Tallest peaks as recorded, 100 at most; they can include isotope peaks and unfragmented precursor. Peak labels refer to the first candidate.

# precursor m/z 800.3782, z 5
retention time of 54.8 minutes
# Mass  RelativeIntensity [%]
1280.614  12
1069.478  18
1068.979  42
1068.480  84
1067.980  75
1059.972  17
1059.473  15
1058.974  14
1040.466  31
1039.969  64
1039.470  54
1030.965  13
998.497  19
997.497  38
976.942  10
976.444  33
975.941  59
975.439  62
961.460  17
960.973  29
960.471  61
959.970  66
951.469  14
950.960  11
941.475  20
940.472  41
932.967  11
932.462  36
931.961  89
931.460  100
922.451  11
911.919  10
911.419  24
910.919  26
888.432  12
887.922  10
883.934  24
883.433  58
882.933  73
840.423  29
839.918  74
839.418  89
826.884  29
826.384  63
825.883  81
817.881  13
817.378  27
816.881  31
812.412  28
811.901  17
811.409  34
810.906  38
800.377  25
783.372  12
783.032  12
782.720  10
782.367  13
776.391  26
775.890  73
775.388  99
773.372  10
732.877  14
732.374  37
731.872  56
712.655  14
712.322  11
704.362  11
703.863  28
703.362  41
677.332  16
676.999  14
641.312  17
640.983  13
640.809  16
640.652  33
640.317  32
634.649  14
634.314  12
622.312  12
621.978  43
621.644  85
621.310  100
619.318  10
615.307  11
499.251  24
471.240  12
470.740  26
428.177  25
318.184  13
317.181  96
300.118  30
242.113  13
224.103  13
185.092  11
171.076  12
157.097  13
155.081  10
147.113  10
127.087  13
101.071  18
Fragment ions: none
Suggested sequence: unknown

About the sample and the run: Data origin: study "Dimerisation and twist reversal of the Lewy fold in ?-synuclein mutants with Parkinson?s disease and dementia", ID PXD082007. Organism: Homo sapiens. Sample details: material: brain; extract: sarkosyl-insoluble fraction; method: label-free LC-MS/MS, Q Exactive Plus. The digesting enzyme was trypsin. The fragments were produced by HCD.